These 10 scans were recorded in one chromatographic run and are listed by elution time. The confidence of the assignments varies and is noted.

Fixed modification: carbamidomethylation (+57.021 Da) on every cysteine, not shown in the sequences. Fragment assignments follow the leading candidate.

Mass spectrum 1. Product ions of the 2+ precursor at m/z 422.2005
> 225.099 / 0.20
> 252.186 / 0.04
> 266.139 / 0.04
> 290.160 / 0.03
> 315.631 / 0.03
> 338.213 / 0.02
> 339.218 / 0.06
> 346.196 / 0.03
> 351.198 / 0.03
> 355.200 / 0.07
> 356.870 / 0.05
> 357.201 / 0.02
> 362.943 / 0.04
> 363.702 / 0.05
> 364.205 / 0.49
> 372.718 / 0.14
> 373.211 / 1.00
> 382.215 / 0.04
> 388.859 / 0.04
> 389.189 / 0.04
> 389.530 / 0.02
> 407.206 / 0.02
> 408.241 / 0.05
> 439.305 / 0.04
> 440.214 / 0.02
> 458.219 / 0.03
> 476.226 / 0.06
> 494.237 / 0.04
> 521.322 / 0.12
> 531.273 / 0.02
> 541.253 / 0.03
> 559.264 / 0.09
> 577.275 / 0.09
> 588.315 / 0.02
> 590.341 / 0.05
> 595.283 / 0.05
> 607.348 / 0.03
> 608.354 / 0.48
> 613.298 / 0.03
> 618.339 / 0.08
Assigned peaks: y2 +TK[+4.0251] = 252.186, y3 +S = 339.218, b2 +HS = 225.099, y4-H3PO4 = 408.241, y5-H3PO4 = 521.322, y6-H3PO4 = 608.354, b4-H3PO4 = 407.206, b5-H3PO4 = 494.237, b6-H3PO4 = 595.283, precursor-H3PO4^2 = 373.211
Suggested sequence: HSLS[+79.9663]STK[+4.0251]
Posterior probability: 90%
Could also be: HSLSS[+79.9663]TK[+4.0251], probability 5%
Localization is not certain.
Molecular formula: C31H51[2H]4N10O15P
Bonds covered: 3 of 6

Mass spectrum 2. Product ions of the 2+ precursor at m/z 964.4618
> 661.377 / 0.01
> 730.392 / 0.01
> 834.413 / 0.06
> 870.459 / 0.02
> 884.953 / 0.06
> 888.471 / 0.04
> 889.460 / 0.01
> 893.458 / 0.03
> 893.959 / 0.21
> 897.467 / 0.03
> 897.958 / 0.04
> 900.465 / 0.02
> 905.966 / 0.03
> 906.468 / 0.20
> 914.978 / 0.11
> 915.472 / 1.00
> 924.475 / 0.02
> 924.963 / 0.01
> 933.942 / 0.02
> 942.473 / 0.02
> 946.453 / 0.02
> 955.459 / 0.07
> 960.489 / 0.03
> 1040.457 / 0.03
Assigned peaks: y9 = 888.471, b7 = 661.377, b10 +S[+79.9663]PD = 1040.457, y9-H2O = 870.459, b8-H3PO4 = 730.392, b10-H3PO4 = 942.473, precursor-H3PO4^2 = 915.472, precursor-H2O^2 = 955.459
Suggested sequence: APVSGSR[+6.0201]S[+79.9663]PDR[+6.0201]EASGSGGR[+6.0201]
Posterior probability: 55%

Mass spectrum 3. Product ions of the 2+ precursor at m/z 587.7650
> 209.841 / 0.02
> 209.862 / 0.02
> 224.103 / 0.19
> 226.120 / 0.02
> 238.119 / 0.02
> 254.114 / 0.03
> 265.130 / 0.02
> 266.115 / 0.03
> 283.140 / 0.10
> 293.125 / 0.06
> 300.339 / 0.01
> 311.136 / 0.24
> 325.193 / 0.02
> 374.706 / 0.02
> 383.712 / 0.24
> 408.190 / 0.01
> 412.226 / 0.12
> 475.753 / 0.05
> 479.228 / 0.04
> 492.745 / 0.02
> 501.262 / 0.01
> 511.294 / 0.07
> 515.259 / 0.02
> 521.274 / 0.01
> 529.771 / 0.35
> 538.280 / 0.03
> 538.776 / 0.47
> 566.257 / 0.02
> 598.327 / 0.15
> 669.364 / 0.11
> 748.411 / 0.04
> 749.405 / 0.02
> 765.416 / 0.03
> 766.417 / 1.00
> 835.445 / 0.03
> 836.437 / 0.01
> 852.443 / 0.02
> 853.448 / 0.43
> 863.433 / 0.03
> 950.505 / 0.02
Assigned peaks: y3 +SGR[+6.0201] = 325.193, y4 +S = 412.226, y5 +V = 511.294, y6 +S = 598.327, y7 +A = 669.364, y8 +P = 766.417, y8^2 = 383.712, y9 +S = 853.448, y10 +P = 950.505, y10^2 = 475.753, y8-H2O = 748.411, y8-H2O^2 = 374.706, y9-H2O = 835.445, b3-H3PO4 = 224.103, b4-H3PO4 = 311.136, b5-H3PO4 = 408.190, b6-H3PO4 = 479.228, b7-H3PO4 = 566.257, precursor-H3PO4^2 = 538.776
Suggested sequence: GS[+79.9663]PSPASVSSGR[+6.0201]
Posterior probability: 99%
Molecular formula: C37[13C]6H74N15O21P
Bonds covered: 8 of 11

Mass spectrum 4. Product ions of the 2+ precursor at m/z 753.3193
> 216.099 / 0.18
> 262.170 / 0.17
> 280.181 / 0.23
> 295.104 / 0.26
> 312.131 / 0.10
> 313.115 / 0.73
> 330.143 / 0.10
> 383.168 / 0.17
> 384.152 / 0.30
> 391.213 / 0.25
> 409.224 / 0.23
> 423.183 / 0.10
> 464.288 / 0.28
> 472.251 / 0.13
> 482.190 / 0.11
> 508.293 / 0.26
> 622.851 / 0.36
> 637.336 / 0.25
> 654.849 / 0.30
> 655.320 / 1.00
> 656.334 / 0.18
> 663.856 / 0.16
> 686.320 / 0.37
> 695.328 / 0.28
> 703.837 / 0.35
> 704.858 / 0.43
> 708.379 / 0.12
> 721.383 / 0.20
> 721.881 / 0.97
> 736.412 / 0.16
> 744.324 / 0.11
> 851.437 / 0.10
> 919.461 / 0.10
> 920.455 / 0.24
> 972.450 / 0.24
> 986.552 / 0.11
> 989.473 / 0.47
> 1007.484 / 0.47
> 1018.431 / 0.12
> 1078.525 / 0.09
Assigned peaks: y2 +EK[+4.0251] = 280.181, y3 +E = 409.224, y4 +V = 508.293, y5 +E = 637.336, y6 +V = 736.412, y7 +D = 851.437, y8 +S[+79.9663] = 1018.431, b2 +QS = 216.099, b3 +N = 330.143, y2-H2O = 262.170, y3-H2O = 391.213, y8-H3PO4 = 920.455, y9-H3PO4 = 1007.484, y10-H3PO4 = 1078.525, b3-H2O = 312.131, b3-NH3 = 313.115, b4-H2O = 383.168, b4-NH3 = 384.152
Suggested sequence: QSNASS[+79.9663]DVEVEEK[+4.0251]
Posterior probability: 99%
Molecular formula: C56H89[2H]4N16O30P
Bonds covered: 9 of 12

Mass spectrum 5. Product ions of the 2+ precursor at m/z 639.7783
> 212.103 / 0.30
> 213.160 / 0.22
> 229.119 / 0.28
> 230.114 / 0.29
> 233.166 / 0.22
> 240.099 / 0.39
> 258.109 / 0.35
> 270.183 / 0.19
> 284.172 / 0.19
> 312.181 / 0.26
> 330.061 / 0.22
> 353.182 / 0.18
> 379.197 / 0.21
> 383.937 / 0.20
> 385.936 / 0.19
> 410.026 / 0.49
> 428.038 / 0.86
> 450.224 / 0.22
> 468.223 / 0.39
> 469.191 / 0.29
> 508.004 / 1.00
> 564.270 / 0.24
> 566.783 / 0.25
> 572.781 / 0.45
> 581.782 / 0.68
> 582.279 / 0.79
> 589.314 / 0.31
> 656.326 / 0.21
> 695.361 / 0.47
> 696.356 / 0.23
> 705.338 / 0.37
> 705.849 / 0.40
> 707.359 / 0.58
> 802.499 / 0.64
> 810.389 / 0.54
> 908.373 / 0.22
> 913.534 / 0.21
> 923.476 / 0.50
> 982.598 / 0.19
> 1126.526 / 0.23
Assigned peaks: y2 +MR[+6.0201] = 312.181, y7 = 908.373, b2 +QE = 258.109, y6-H3PO4 = 695.361, y7-H3PO4 = 810.389, y8-H3PO4 = 923.476, b2-H2O = 240.099, b3-H2O = 353.182, b4-NH3 = 469.191, b5-NH3 = 582.279, a2 = 230.114
Suggested sequence: QELDLNS[+79.9663]SMR[+6.0201]
Posterior probability: 80%

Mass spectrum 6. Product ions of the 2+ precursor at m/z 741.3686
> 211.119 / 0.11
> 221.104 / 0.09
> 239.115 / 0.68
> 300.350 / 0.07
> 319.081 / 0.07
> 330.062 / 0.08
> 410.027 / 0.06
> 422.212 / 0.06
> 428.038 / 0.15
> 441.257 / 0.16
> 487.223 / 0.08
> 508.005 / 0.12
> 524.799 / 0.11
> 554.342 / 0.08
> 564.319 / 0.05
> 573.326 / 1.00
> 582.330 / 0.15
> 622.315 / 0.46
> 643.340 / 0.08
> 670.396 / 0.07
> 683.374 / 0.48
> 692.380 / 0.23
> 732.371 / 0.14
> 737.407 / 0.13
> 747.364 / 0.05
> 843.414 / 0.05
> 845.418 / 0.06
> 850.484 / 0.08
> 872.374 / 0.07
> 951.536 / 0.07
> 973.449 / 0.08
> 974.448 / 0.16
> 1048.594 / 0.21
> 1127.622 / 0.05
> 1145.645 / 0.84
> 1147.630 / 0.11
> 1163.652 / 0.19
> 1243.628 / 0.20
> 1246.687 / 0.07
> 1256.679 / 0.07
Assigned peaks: y3 +PYR[+6.0201] = 441.257, y4 +L = 554.342, y11 = 1243.628, y11^2 = 622.315, b2 +HT = 239.115, y7-H3PO4 = 737.407, y8-H3PO4 = 850.484, y9-H3PO4 = 951.536, y10-H3PO4 = 1048.594, y10-H3PO4^2 = 524.799, y11-H3PO4 = 1145.645, y11-H3PO4^2 = 573.326, y12-H3PO4 = 1246.687, b2-H2O = 221.104, a2 = 211.119, precursor-H3PO4^2 = 692.380, precursor-H2O^2 = 732.371
Suggested sequence: HTPPTIGGS[+79.9663]LPYR[+6.0201]
Posterior probability: 95%
Molecular formula: C57[13C]6H99N18O21P
Bonds covered: 3 of 12

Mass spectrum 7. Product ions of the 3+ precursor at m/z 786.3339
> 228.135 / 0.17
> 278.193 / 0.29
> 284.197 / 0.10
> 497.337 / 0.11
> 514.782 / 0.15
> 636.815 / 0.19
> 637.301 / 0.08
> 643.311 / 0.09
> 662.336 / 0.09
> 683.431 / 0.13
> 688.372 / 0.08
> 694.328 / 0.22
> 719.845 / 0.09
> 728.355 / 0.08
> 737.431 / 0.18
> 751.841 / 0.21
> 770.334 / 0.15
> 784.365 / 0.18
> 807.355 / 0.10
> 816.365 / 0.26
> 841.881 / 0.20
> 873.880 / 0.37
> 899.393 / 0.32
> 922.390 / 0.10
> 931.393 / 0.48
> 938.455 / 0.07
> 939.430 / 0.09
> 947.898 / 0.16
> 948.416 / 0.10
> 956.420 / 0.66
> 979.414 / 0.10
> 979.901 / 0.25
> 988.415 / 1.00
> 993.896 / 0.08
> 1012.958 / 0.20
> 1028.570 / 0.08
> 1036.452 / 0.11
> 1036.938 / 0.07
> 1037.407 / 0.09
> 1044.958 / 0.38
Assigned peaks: y2 +PR[+6.0201] = 278.193, y4 +GR[+6.0201] = 497.337, y17^2 = 1037.407, b3 +GII = 284.197, y9-H3PO4 = 1028.570, y9-H3PO4^2 = 514.782, y11-H3PO4^2 = 636.815, y12-H3PO4^2 = 694.328, y13-H3PO4^2 = 751.841, y14-H3PO4^2 = 816.365, y15-H3PO4^2 = 873.880, y16-H3PO4^2 = 931.393, y17-H3PO4^2 = 988.415, y18-H3PO4^2 = 1044.958, internal IN = 228.135
Suggested sequence: GIINDDEDDEDLMM[+15.9949]AS[+79.9663]GR[+6.0201]PR[+6.0201]
Posterior probability: 50%
Could also be: GIINDDEDDEDLM[+15.9949]MAS[+79.9663]GR[+6.0201]PR[+6.0201], probability 50%
Localization is not certain.

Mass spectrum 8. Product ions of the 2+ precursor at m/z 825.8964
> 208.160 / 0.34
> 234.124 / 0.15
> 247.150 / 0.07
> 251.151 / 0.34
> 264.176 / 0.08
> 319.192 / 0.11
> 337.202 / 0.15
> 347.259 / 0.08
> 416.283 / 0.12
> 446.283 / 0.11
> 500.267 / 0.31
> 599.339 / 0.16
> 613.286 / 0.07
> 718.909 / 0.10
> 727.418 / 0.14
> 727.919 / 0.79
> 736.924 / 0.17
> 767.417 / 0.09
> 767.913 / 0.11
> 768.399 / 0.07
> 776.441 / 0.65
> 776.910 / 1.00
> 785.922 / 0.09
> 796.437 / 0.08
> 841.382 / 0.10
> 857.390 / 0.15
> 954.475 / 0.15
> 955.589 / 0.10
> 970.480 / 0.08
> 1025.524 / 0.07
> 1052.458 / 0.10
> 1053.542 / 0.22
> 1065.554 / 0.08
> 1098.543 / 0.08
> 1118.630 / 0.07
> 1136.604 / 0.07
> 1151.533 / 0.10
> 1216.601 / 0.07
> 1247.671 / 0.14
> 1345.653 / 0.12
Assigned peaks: y2 +GK[+4.0251] = 208.160, y3 +E = 337.202, y4 +Y = 500.267, y5 +V = 599.339, b2 +TR[+6.0201] = 264.176, b8 = 1052.458, b9 +V = 1151.533, y3-H2O = 319.192, b2-NH3 = 247.150, b4-H3PO4 = 446.283, b5-H3PO4 = 613.286, b7-H3PO4 = 841.382, b8-H3PO4 = 954.475, b9-H3PO4 = 1053.542, b10-H3PO4 = 1216.601, b11-H3PO4 = 1345.653, precursor-H3PO4^2 = 776.910
Suggested sequence: TR[+6.0201]S[+79.9663]LS[+79.9663]VEIVYEGK[+4.0251]
Posterior probability: 98%
Molecular formula: C59[13C]6H107[2H]4N17O28P2
Bonds covered: 5 of 12

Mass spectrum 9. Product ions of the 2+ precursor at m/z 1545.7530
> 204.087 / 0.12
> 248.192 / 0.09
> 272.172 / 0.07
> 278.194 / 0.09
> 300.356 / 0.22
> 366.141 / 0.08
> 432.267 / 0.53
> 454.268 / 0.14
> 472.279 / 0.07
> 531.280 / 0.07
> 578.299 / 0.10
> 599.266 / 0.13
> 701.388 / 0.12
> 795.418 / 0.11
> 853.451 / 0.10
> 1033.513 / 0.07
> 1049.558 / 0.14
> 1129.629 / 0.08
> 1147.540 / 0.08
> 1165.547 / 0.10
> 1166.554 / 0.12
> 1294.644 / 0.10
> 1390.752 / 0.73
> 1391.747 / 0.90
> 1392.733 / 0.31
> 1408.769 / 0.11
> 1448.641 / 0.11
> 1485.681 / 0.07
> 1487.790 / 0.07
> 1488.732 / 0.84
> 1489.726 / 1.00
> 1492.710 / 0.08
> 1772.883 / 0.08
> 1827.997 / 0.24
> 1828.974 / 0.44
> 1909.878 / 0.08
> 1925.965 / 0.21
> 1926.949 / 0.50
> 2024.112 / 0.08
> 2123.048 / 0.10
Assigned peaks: y2 +PR[+6.0201] = 278.194, y4 +PG = 432.267, y5 +S[+79.9663] = 599.266, y11 = 1294.644, y13 +PP = 1488.732, y18 = 1925.965, b5 = 472.279, b7 +TQ = 701.388, b11 = 1165.547, y13-H3PO4 = 1390.752, y18-H3PO4 = 1827.997, y20-H3PO4 = 2024.112, b5-H2O = 454.268, b11-H2O = 1147.540, b15-H2O = 1485.681, b11 isotope = 1166.554, y13-H3PO4 isotope = 1391.747, y13 isotope = 1489.726
Suggested sequence: AVTTVTQST[+79.9663]PVPGPSVPPPEELQVS[+79.9663]PGPR[+6.0201]
Posterior probability: 60%
Could also be: AVTTVTQS[+79.9663]TPVPGPSVPPPEELQVS[+79.9663]PGPR[+6.0201], probability 30%
Localization is not certain.

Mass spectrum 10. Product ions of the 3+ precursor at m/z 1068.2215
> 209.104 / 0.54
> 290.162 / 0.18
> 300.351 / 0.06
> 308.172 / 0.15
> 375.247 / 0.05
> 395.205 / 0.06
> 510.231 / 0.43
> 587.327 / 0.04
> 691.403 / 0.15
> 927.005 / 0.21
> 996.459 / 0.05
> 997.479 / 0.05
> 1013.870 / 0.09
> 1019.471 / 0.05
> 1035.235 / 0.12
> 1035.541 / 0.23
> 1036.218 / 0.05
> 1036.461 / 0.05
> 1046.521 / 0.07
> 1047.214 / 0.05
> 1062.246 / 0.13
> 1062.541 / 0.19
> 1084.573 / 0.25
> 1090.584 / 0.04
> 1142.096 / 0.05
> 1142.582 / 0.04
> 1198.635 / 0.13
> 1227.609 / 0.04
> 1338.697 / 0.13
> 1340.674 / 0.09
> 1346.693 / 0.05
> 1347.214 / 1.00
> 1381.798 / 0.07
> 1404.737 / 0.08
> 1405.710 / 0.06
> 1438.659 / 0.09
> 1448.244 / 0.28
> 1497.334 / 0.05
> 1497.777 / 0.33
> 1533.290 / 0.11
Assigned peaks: y11 = 1381.798, y11^2 = 691.403, y15^2 = 927.005, y18^2 +SLD = 1084.573, y19^2 +D = 1142.096, y20^2 +L = 1198.635, y23^2 +PSI = 1347.214, y24^2 +D = 1404.737, y25^2 +S = 1448.244, y26^2 +V = 1497.777, y27^2 +A = 1533.290, b2 +HA = 209.104, b3 +V = 308.172, b4 +S = 395.205, b5 +D = 510.231, b22^2 = 1227.609, y23-NH3^2 = 1338.697, b3-H2O = 290.162, precursor-NH3^3 = 1062.541
Suggested sequence: HAVSDPSILDSLDLNEDER[+6.0201]EVLINNINR[+6.0201]
Posterior probability: 90%
Molecular formula: C122[13C]12H220N40O50
Bonds covered: 11 of 27

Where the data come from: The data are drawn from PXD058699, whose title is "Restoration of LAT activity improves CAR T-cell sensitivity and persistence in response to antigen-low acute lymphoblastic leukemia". The sample was prepared from Homo sapiens. SDS/TCEP lysis, SP3 digestion with Lys-C/trypsin, TiO2 then Fe-NTA phosphopeptide enrichment, high-pH C18 fractionation into 12 concatenated fractions; SILAC (light/medium/heavy) analysed on Q Exactive HF-X. Experimental condition: strain: Jurkat (CD22BBz CAR clone) co-incubated with NALM6; material: cells; time: 15 min co-incubation; extract: phosphopeptides (TiO2 and Fe-NTA enrichment); fraction: high pH fraction 11. enzyme=trypsin. Instrument: Q Exactive HF-X, HCD.